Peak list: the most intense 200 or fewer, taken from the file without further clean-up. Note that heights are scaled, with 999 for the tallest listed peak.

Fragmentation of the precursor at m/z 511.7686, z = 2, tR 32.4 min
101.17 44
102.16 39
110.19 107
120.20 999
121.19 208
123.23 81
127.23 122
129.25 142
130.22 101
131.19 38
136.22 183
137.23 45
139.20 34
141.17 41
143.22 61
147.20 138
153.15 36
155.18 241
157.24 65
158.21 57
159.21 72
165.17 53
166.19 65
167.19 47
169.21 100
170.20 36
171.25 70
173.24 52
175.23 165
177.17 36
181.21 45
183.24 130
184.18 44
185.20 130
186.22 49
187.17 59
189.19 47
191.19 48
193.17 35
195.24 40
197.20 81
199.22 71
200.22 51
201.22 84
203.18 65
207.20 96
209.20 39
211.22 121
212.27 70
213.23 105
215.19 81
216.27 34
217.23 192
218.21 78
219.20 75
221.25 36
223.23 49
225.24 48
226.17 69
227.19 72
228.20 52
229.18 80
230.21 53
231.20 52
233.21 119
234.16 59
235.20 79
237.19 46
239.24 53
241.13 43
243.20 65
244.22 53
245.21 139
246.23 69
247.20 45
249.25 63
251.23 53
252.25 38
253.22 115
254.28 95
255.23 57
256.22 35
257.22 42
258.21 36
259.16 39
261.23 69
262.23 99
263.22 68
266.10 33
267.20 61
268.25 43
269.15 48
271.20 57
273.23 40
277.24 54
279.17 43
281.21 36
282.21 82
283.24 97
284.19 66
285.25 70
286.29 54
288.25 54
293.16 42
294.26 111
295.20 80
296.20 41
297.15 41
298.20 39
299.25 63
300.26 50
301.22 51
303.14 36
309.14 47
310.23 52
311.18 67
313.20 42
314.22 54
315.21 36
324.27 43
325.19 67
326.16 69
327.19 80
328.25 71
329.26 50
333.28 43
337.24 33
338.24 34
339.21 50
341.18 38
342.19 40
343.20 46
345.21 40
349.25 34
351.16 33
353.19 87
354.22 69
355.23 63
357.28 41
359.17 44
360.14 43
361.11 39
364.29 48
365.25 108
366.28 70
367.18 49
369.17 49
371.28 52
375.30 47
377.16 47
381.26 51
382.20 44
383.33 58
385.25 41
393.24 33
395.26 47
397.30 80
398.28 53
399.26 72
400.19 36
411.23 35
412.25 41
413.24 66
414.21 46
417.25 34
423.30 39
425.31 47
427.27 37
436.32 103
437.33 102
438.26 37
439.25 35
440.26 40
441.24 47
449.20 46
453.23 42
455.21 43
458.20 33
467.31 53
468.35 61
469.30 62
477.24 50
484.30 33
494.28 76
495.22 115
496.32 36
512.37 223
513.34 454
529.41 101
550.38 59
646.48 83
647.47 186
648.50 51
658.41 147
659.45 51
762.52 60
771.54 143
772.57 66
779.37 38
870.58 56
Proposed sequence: FNDPIAAFK (0.99)
Calculated monoisotopic mass: 1021.5233 Da | Protein match: Proline dehydrogenase (LOC411808, A0A7M7GPW1) | Location: 66-74 | Measured neutral mass: 1021.523 Da
Assigned peaks:
  658.41 b6+
  129.25 y1-H2O+
  245.21 b2-NH3+
  147.20 y1+
  294.26 y2+
  365.25 y3+
  436.32 y4+
  262.23 b2+
  646.48 y6+
  659.45 b6+ isotope
  377.16 b3+

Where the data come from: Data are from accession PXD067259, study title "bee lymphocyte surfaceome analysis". Sample from Apis mellifera. Sample conditions: material: hemocytes; extract: cell-surface tryptic shaving peptides. Protein cleavage by trypsin. Fragmentation was carried out by HCD, with Orbitrap Exploris 240 as the instrument. The fragment scans are low resolution (about ±0.5 m/z).